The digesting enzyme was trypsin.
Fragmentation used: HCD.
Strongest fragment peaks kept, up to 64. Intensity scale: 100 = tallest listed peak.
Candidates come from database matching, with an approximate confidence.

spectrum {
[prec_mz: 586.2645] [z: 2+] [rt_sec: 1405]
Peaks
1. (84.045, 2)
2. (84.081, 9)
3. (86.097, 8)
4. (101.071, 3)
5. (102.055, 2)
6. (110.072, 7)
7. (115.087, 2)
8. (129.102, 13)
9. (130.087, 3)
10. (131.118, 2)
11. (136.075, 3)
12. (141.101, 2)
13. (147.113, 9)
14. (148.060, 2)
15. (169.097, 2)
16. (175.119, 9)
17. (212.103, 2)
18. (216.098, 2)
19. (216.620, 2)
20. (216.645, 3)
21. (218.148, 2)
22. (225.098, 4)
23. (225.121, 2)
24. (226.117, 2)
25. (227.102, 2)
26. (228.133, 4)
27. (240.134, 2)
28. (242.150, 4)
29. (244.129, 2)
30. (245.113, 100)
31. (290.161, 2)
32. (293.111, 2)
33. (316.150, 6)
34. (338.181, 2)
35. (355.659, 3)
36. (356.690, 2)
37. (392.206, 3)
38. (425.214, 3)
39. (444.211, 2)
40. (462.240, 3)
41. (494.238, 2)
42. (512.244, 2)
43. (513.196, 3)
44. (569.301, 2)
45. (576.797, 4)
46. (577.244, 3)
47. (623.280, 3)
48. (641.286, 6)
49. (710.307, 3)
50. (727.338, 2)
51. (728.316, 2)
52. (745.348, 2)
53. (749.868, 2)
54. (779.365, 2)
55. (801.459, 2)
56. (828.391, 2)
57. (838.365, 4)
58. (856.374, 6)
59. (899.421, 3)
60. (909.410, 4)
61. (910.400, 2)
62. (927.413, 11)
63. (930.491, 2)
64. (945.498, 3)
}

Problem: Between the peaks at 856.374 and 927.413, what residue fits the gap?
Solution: The gap amounts to 71.039; the matching residue is alanine (A) at residue mass 71.037.

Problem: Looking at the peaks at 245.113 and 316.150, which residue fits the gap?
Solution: They sit 71.037 apart, and that matches alanine (A) (residue mass 71.037).

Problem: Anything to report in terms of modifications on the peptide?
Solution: No, there is none to report.

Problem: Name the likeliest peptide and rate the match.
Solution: HSLSSESQAPE (0.99)

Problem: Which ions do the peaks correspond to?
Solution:
immonium E-H2O 84.045
immonium L/I 86.097
immonium Q 101.071
immonium E 102.055
immonium H 110.072
int. AP-CO 141.101
y1 148.060
int. AP 169.097
int. SQ 216.098
b2 225.098
y2-H2O 227.102
y2 245.113
y3 316.150
b3 338.181
b7-H2O^2+ 355.659
b4 425.214
y4 444.211
b5-H2O 494.238
b5 512.244
b6-H2O 623.280
b6 641.286
b7-H2O 710.307
b7 728.316
b8-H2O 838.365
b8 856.374
a9 899.421
b9-H2O 909.410
b9 927.413

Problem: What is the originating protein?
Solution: Epidermal growth factor receptor kinase substrate 8-like protein 2 (Eps8l2, Q99K30), residues 465 to 475.

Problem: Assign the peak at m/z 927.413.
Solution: m/z 927.413 = b9; the first 9 residues (HSLSSESQA), charge 1+.

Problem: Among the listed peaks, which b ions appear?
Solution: b2, b3, b4, b5, b6, b7, b8 and b9.

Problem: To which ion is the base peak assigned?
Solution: The peak at m/z 245.113 comes from y2, that is, the last 2 residues (PE), charge 1+.